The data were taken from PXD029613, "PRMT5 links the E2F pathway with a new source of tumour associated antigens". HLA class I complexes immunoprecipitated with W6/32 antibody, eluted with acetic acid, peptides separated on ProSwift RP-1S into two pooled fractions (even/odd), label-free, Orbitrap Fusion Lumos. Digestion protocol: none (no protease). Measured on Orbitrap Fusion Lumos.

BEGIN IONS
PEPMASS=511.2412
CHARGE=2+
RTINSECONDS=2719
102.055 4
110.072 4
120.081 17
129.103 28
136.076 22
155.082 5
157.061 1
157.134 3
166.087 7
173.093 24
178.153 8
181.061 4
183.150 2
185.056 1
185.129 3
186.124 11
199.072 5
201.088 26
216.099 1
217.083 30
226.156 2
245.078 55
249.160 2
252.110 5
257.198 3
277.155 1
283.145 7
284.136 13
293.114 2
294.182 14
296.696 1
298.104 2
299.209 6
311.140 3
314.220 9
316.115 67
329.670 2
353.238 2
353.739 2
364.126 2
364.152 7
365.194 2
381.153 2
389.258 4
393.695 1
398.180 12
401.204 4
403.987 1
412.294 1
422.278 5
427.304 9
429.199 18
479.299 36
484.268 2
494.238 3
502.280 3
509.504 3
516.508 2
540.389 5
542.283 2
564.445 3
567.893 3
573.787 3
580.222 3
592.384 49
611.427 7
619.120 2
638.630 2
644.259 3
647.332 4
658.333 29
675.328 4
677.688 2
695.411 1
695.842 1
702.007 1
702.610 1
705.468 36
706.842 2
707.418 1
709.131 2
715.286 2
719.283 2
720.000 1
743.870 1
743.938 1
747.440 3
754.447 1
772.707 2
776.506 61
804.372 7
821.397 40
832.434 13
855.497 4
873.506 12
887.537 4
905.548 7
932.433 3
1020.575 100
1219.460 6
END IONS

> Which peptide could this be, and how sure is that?
1. AEYFINHGA [0.98]

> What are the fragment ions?
imm E	102.055
imm H	110.072
imm F	120.081
imm Y	136.076
a2	173.093
b2	201.088
y3	284.136
y6++	329.670
b3	364.152
int. INH	365.194
y4-NH3	381.153
y4	398.180
b7-H2O++	429.199
y5-NH3	494.238
y6	658.333
y7-NH3	804.372
y7	821.397
b8	932.433